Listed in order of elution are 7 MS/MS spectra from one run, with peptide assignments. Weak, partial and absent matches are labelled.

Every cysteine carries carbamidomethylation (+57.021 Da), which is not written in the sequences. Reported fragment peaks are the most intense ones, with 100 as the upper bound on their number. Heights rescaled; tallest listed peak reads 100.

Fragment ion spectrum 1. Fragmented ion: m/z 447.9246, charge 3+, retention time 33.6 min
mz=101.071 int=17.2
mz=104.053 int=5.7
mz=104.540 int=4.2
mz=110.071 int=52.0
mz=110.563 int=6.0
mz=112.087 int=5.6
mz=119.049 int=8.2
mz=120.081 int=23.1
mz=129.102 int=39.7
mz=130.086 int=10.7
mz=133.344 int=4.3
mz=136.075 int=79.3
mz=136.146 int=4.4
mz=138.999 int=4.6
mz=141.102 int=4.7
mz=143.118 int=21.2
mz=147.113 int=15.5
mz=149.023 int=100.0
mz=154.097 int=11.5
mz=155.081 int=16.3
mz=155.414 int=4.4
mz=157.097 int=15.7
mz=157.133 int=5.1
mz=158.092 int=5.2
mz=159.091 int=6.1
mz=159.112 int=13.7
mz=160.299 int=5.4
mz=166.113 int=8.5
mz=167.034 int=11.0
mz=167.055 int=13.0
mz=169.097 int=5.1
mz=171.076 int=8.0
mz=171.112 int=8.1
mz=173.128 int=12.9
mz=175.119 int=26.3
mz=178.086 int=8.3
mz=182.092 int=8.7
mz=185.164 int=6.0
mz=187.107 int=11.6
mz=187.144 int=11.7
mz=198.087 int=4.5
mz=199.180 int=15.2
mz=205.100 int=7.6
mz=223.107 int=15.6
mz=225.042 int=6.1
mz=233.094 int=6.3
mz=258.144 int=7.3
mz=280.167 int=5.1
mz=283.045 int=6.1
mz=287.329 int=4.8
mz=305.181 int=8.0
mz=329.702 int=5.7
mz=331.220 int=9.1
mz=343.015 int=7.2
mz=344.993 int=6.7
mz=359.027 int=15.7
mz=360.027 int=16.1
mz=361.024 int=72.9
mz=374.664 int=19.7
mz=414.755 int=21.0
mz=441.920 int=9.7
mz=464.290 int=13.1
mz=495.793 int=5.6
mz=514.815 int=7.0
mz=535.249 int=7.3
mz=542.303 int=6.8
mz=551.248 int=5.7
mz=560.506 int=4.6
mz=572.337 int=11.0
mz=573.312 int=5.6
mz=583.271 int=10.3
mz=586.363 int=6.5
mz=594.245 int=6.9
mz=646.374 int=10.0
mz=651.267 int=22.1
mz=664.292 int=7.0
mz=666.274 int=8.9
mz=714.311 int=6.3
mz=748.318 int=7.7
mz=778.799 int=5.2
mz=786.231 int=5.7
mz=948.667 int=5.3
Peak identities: 175.119 y_1; 414.755 y_7++; 101.071 a_1; 464.290 y_8++; 441.920 precursor-H2O+++; 331.220 y_2; 182.092 b_2-H2O; 166.113 y_2++; 514.815 y_9++; 542.303 y_4-NH3; 329.702 y_5++; 112.087 imm R-NH3; 158.092 y_1-NH3; 280.167 y_4++
First choice: QANTVGLVVERR, 90%
Elemental formula: C56H100N20O18
Intensity explained: 14%
Protein match: 3-hydroxyanthranilate 3,4-dioxygenase (HAAO, A0A671V7P0)
Protein's organism: Sparus aurata

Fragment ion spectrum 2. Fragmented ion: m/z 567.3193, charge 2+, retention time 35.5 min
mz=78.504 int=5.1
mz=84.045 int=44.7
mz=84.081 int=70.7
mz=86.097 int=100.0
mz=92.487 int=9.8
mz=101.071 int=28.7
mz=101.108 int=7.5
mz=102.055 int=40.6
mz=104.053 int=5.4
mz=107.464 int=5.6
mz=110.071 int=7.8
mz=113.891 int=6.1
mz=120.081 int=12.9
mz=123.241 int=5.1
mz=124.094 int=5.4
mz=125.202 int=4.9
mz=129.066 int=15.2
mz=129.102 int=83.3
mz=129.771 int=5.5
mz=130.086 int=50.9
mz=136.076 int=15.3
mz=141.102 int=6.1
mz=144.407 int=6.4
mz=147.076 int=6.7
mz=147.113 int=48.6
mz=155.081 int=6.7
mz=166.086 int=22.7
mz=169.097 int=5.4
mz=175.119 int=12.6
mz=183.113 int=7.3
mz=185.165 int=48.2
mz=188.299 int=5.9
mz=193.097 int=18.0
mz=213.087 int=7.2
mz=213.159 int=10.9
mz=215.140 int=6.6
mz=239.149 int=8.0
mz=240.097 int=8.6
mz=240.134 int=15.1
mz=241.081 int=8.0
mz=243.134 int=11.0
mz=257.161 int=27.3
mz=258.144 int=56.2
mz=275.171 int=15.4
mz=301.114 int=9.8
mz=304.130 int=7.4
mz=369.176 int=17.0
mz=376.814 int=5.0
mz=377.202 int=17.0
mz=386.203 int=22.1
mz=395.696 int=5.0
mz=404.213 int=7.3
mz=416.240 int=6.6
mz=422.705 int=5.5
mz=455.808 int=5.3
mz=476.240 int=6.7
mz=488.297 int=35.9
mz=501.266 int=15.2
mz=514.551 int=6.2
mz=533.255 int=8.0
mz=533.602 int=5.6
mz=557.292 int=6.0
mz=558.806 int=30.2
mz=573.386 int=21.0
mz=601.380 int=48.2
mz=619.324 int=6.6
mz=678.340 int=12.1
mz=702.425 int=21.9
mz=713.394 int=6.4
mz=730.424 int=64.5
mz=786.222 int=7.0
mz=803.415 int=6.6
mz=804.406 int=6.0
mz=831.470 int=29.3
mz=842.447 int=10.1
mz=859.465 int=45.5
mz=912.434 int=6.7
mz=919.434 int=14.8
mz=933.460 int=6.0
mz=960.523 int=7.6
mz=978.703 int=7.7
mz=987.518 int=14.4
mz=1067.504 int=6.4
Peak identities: 86.097 imm L/I; 129.102 y_1-H2O; 84.081 imm K-NH3; 730.424 b_6; 258.144 y_2-NH3; 130.086 y_1-NH3; 147.113 y_1; 601.380 b_5; 859.465 b_7; 84.045 imm E-H2O; 102.055 imm E; 488.297 b_4; 558.806 precursor-NH3++; 831.470 a_7; 101.071 imm Q; 257.161 y_2-H2O; 386.203 y_3-H2O; 702.425 a_6; 573.386 a_5; 275.171 y_2; 987.518 b_8; 120.081 imm F; 842.447 b_7-NH3; 533.255 y_4; 101.108 imm K; 404.213 y_3; 713.394 b_6-NH3
First choice: RAFLIEEQK, 90%
Elemental formula: C51H84N14O15
Intensity explained: 65%
Protein match: Large ribosomal subunit protein eL34 (RPL34, A0A671YYG0)
Protein's organism: Sparus aurata

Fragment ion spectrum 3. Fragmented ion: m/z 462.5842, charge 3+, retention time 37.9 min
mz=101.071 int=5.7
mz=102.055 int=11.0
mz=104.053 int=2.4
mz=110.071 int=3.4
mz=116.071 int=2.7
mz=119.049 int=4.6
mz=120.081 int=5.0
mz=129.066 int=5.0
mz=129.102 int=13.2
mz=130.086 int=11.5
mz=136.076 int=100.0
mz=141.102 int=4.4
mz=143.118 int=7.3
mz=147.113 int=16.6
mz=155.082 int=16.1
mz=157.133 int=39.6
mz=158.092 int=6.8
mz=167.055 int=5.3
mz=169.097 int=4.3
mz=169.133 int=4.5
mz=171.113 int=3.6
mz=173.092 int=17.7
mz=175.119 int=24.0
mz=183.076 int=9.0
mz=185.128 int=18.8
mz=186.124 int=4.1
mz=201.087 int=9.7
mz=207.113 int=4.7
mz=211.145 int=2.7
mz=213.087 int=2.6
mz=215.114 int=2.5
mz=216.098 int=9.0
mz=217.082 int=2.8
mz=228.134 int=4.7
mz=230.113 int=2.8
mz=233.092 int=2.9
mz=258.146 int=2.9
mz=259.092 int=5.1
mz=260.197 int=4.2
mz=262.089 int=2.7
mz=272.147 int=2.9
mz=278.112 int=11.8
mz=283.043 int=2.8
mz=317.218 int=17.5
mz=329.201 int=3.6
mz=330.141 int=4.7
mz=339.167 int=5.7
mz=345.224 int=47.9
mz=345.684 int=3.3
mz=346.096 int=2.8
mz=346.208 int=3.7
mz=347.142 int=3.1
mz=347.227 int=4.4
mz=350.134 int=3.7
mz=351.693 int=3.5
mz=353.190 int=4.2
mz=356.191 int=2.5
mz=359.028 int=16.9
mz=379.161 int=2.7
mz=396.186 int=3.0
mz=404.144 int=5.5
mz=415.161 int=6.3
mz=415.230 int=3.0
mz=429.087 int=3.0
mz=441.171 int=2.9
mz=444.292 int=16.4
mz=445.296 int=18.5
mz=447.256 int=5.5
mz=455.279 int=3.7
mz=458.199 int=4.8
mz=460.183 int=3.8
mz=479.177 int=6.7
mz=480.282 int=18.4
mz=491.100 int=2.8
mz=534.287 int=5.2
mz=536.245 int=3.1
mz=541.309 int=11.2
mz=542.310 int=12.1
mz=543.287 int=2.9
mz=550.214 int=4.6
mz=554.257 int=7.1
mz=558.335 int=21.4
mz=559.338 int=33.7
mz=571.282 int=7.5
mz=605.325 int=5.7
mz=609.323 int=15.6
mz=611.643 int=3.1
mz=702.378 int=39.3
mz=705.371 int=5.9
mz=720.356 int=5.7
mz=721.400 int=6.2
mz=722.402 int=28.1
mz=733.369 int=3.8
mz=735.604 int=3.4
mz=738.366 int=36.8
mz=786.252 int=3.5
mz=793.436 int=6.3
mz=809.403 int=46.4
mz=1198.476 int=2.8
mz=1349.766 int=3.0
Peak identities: 702.378 y_8; 147.113 y_1; 129.102 y_1-H2O; 130.086 y_1-NH3; 216.098 b_3; 571.282 b_6; 554.257 b_6-NH3; 605.325 y_7; 101.071 a_2; 447.256 y_5; 534.287 y_6; 129.066 b_2; 458.199 b_5; 346.208 y_4; 351.693 y_8++; 441.171 b_5-NH3; 543.287 a_6
First choice: GASQNIIPASTGAAK, 90%
Elemental formula: C58H100N18O21
Intensity explained: 15%
Protein match: Glyceraldehyde-3-phosphate dehydrogenase (GAPDH, A0A671X8D7)
Protein's organism: Sparus aurata

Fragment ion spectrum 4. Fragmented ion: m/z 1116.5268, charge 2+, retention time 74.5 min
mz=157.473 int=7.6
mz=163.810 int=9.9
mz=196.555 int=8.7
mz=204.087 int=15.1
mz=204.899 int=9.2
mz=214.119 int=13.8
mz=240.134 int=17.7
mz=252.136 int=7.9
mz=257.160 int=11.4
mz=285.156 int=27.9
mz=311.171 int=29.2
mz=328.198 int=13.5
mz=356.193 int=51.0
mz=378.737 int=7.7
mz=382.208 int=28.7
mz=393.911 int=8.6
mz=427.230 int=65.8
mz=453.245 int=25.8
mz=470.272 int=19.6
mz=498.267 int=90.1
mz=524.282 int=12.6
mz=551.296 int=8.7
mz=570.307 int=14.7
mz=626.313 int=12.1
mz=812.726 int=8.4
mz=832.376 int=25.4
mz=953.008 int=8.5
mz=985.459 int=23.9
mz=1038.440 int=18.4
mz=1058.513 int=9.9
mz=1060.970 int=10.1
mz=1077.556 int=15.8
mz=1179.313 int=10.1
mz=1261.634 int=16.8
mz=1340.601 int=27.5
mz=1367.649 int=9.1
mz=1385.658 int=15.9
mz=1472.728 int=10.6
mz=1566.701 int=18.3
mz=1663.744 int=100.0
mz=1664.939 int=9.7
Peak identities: 1663.744 y_14; 498.267 b_7; 427.230 b_6; 356.193 b_5; 311.171 internal AAAP; 285.156 b_4; 1340.601 y_11; 832.376 y_14++; 985.459 y_8; 470.272 a_7; 1566.701 y_13; 240.134 internal AAP; 214.119 b_3; 328.198 a_5; 626.313 y_5; 257.160 a_4; 551.296 b_8-H2O
First choice: AAAAAAAAPPEPEEPFDNTTYK, 90%
Elemental formula: C99H146N24O35
Intensity explained: 65%

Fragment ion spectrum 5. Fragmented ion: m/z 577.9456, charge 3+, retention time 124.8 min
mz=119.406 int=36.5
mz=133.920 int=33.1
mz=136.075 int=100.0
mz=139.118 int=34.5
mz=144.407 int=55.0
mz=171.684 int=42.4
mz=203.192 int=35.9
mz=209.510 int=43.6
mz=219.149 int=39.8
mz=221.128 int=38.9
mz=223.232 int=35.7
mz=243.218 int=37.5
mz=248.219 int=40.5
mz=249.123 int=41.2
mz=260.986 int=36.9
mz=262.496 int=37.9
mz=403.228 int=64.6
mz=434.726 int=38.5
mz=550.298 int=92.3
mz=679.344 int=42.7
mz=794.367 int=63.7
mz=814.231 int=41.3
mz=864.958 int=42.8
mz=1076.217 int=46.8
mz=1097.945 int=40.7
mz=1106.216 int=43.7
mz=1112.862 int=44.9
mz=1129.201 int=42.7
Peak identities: 136.075 imm Y; 550.298 y_4; 403.228 y_3; 794.367 y_6; 679.344 y_5; 249.123 b_2; 221.128 a_2
First choice: TFVQADIYDEFVER, 90%
Elemental formula: C79H114N18O26
Intensity explained: 34%
Protein match: aldehyde dehydrogenase (NAD(+)) (ALDH2, A0A671XID6)
Protein's organism: Sparus aurata

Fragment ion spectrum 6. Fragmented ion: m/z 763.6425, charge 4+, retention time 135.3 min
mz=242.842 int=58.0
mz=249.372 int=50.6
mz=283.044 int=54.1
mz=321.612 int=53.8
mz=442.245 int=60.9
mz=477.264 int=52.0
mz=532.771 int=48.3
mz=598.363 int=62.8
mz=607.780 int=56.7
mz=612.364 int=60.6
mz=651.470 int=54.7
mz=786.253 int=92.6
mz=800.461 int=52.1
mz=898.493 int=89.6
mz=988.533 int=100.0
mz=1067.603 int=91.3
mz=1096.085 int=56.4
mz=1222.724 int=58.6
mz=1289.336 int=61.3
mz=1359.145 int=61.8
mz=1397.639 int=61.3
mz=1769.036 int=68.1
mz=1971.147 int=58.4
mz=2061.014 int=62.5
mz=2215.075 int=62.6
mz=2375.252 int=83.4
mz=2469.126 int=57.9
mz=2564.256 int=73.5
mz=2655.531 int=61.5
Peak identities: 598.363 y_5; 442.245 b_8++; 800.461 y_7
First choice: IYEAHVGIASPESTIASYTNFTTNVLPR, 60%

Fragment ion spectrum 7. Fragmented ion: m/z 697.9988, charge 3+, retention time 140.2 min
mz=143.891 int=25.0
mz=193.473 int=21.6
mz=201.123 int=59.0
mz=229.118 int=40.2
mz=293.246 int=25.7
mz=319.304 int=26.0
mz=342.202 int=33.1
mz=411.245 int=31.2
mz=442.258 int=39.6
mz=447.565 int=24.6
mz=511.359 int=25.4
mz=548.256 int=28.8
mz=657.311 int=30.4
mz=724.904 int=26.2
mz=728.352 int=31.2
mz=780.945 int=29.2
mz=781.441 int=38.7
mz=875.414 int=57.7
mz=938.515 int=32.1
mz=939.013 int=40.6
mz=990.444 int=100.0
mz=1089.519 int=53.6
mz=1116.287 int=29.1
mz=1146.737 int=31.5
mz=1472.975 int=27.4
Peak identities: 990.444 y_8; 201.123 a_2; 875.414 y_7; 1089.519 y_9; 229.118 b_2; 342.202 b_3; 411.245 y_3; 728.352 y_6; 657.311 y_5
First choice: LDLLSDTNMVDFAMDVHR, 90%
Elemental formula: C89H142N24O30S2
Intensity explained: 48%
Protein match: Eukaryotic translation initiation factor 3 subunit E (eif3ea, A0A671WFM6)
Protein's organism: Sparus aurata

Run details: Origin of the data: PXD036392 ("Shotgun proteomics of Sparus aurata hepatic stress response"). Sample species: Sparus aurata. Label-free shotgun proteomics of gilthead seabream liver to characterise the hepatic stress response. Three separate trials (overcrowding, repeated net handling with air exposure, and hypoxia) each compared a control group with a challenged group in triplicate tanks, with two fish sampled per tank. Protease used: trypsin. Instrument: Q Exactive.